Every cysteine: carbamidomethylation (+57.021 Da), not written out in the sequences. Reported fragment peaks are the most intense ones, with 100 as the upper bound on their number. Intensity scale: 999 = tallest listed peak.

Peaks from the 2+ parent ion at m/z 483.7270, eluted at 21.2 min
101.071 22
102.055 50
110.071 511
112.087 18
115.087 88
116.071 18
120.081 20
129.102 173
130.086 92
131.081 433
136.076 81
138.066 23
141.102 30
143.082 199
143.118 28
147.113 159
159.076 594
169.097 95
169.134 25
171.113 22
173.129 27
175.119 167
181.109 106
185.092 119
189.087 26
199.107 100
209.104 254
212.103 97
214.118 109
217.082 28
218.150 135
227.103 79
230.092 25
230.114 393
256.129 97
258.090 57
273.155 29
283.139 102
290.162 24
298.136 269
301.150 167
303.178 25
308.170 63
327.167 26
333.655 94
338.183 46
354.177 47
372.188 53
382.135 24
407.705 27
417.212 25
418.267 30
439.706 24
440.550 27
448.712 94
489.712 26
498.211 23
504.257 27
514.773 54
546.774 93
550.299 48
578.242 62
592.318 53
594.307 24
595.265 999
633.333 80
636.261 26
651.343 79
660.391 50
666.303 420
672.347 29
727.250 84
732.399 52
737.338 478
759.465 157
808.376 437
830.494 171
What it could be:
1. SAAAAPCYR	99%
Mods: only the fixed ones; Formula: C40H63N13O13S; Monoisotopic mass: 965.4389 Da; Precursor error: +0.6 ppm; Matched intensity: 61%; Cleavages seen: 7 of 8; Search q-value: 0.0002; Protein: RecQ-mediated genome instability protein 1 (BN1205_087270, B9QPW3); Protein positions: 113-121; Observed mass: 965.439 Da; Residues the ladder does not order: S1-A2
Peak labels: 595.27: y4 | 159.08: b2 | 737.34: y6 | 808.38: y7 | 131.08: a2 | 666.30: y5 | 230.11: b3 | 298.14: y4++ | 143.08: internal AA | 175.12: y1 | 301.15: b4 | 214.12: internal AAA | 283.14: b4-H2O | 212.10: b3-H2O | 169.10: internal AP | 333.66: y5++ | 115.09: internal AA-CO | 136.08: imm. Y | 578.24: y4-NH3 | 258.09: internal PC | 372.19: b5 | 354.18: b5-H2O | 338.18: y2 | 141.10: internal AP-CO | 273.16: a4 | 498.21: y3 | 112.09: imm. R-NH3
Likely also present: HAVLETVAK, charge 2, m/z 484.28; its peaks: 147.11: y1 | 209.10: b2 | 218.15: y2 | 308.17: b3 | 418.27: y4 | 550.30: b5 | 651.34: b6 | 660.39: y6 | 759.47: y7 | 830.49: y8

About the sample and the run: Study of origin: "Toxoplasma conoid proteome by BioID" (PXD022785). organism=Toxoplasma gondii RH. The sample: strain: RH Δku80 TATi; material: tachyzoites; treatment: biotin; dose: 150 µM; time: 24 h; medium: ED1 medium in human foreskin fibroblasts; extract: streptavidin pulldown. The protease used was trypsin. Source instrument: Q Exactive.